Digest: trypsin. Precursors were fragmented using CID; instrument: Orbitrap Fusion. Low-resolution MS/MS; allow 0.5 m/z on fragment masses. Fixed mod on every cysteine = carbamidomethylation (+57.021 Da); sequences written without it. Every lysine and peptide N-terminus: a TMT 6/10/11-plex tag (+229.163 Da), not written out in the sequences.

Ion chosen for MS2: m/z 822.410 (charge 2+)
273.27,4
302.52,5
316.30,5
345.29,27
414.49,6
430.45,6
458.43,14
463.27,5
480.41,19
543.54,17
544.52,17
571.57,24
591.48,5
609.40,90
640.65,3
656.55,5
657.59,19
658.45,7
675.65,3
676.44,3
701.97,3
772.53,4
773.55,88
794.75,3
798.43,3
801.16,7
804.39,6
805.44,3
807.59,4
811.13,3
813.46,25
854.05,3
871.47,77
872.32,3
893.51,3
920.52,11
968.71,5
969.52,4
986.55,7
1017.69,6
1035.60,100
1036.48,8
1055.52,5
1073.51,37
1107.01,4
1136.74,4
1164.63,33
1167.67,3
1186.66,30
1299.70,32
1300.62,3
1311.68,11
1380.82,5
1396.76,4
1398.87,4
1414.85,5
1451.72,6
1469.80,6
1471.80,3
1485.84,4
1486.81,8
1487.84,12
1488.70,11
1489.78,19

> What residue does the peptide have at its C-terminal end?
Arginine, symbol R.

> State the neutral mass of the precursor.
The value is 1642.805 Da, the product of (m/z − 1.00728) and 2.

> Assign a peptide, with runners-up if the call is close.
{"DLLSDFDEFSAR": "99%"}

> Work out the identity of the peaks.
{"y4": 480.41, "y5": 609.40, "y7": 871.47, "y8": 986.55, "y9": 1073.51, "y10": 1186.66, "y11": 1299.70, "b1": 345.29, "b2": 458.43, "b3": 571.57, "b4": 658.45, "b5": 773.55, "b6": 920.52, "b7": 1035.60, "b8": 1164.63, "b9": 1311.68, "b10": 1398.87, "b11": 1469.80, "y3-NH3": 316.30, "y4-NH3": 463.27, "y9-H2O": 1055.52, "b7-H2O": 1017.69, "b10-H2O": 1380.82, "b11-H2O": 1451.72, "a2": 430.45, "a3": 543.54, "a8": 1136.74, "precursor-H2O++": 813.46, "y7 isotope": 872.32, "b7 isotope": 1036.48, "y11 isotope": 1300.62}

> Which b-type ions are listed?
b1, b2, b3, b4, b5, b6, b7, b8, b9, b10 and b11.

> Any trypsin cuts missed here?
Zero missed sites.